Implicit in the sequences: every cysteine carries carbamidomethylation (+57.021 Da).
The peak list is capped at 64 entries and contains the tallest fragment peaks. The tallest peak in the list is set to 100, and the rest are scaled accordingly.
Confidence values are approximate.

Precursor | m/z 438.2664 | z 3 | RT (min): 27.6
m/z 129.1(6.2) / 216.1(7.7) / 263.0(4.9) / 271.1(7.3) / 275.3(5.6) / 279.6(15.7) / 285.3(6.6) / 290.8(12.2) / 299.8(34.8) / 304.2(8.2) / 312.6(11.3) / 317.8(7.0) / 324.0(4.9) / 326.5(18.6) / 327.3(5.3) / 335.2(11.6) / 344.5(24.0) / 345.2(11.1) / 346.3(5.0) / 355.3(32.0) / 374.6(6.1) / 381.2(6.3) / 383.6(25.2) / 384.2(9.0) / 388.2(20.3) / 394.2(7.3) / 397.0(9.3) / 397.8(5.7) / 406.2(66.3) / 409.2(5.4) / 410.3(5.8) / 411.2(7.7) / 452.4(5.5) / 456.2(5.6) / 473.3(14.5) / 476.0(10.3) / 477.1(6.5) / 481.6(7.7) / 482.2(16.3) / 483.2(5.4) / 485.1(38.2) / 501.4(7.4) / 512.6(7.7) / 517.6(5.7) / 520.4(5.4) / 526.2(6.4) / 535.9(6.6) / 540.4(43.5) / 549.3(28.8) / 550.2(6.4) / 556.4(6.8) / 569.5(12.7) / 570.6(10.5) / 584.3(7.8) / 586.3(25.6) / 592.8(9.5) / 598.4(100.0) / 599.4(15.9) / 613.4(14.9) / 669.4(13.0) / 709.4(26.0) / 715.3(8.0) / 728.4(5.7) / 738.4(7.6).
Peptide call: SKEQLT[+27.9949]PLIKK (90%)
Molecular formula: C59H105N15O18 | Calculated monoisotopic mass: 1311.7762 Da | Precursor error: +0.9 ppm | Explained intensity: 49% | Backbone bonds with an ion: 9 of 10 | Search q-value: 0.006 | Species: Homo sapiens | Precursor neutral mass: 1311.777 Da | Stretches of unproven order: none
Peak assignments: y1-18 (129.1) | b2 (216.1) | y2 (275.3) | y5^2 (299.8) | b3 (345.2) | y6-18^2 (355.3) | y3 (388.2) | b4-17 (456.2) | b4 (473.3) | y8^2 (485.1) | y4 (501.4) | y9-18^2 (540.4) | y9^2 (549.3) | b5 (586.3) | y5 (598.4) | y5 13C (599.4) | y10^2 (613.4) | y6-18 (709.4) | b6 (715.3)

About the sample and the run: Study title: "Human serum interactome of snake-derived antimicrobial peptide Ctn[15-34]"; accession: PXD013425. The sample analysed here came from Homo sapiens. The digest was prepared with trypsin. Spectra were recorded on LTQ Orbitrap Velos using CID fragmentation. Low-resolution MS/MS; allow 0.5 m/z on fragment masses.